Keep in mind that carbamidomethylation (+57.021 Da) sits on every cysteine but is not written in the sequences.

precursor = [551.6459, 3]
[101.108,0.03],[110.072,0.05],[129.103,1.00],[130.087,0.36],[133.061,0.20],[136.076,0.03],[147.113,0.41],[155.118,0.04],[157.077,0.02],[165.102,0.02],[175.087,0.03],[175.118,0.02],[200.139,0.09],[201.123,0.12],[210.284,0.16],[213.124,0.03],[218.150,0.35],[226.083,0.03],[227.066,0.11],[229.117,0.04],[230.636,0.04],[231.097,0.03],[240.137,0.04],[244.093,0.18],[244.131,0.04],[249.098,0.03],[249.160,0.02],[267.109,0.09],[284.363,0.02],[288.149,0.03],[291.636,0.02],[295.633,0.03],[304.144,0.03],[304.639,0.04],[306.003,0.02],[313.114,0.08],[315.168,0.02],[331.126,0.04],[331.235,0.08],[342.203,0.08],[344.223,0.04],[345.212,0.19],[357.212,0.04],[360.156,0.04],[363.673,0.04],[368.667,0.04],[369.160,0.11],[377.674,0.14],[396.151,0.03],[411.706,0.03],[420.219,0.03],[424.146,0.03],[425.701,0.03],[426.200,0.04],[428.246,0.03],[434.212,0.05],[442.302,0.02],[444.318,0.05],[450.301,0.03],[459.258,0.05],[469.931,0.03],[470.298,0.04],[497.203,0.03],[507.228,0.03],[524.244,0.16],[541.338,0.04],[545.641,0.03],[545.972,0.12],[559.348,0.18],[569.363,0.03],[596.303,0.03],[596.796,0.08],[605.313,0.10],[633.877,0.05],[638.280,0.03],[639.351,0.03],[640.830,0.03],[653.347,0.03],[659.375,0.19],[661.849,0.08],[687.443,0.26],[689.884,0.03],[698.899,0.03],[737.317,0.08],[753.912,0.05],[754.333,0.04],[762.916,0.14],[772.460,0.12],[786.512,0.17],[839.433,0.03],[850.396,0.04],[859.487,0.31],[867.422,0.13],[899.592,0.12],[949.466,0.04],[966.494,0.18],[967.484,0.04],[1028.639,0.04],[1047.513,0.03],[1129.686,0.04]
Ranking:
1. KEEHTELVKDLIAK: 99%
Molecular formula: C73H125N19O24; Monoisotopic mass: 1651.9145 Da; Precursor mass error: +0.8 ppm; Share of listed intensity explained: 70%; From protein: (R)-2-hydroxyisocaproyl-CoA dehydratase beta subunit (hadC, Q5U923); Organism: Clostridioides difficile; Order not fixed by the main ion series: none
What each peak is:
147.113: y1 +K
218.150: y2 +A
331.235: y3 +I
444.318: y4 +L
559.348: y5 +D
687.443: y6 +K
344.223: y6²⁺
786.512: y7 +V
899.592: y8 +L
450.301: y8²⁺
1028.639: y9 +E
1129.686: y10 +T
633.877: y11²⁺ +H
762.916: y13²⁺ +EE
524.244: b4
754.333: b6 +TE
377.674: b6²⁺
867.422: b7 +L
434.212: b7²⁺
966.494: b8 +V
605.313: b10²⁺ +KD
661.849: b11²⁺ +L
753.912: b13²⁺ +IA
129.103: y1-H2O
130.087: y1-NH3
200.139: y2-H2O
201.123: y2-NH3
541.338: y5-H2O
689.884: y12-NH3²⁺
240.137: b2-H2O
507.228: b4-NH3
304.144: b5-H2O²⁺
304.639: b5-NH3²⁺
737.317: b6-NH3
368.667: b6-H2O²⁺
369.160: b6-NH3²⁺
850.396: b7-NH3
425.701: b7-NH3²⁺
949.466: b8-NH3
596.303: b10-H2O²⁺
596.796: b10-NH3²⁺
653.347: b11-NH3²⁺
101.108: a1
839.433: a7
545.641: p-H2O³⁺
545.972: p-NH3³⁺
229.117: int DL
231.097: int TE
244.131: int KD
249.098: int EH-H2O
267.109: int EH
342.203: int ELV
357.212: int KDL
396.151: int EEH
470.298: int ELVK
497.203: int EEHT
110.072: immonium H
Likely co-fragmented peptide: DQSLSLNPTK/2 at m/z 551.79, with b2 244.093, b3 331.126, y3 345.212, y4 459.258, y6 659.375, y7 772.460, y8 859.487

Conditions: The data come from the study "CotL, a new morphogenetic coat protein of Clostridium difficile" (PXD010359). Species sampled: Clostridioides difficile 630. Sample conditions: strain: 630; material: spores; extract: total spore proteins, urea 8 M. Digest: trypsin. These are HCD spectra acquired on Q Exactive HF.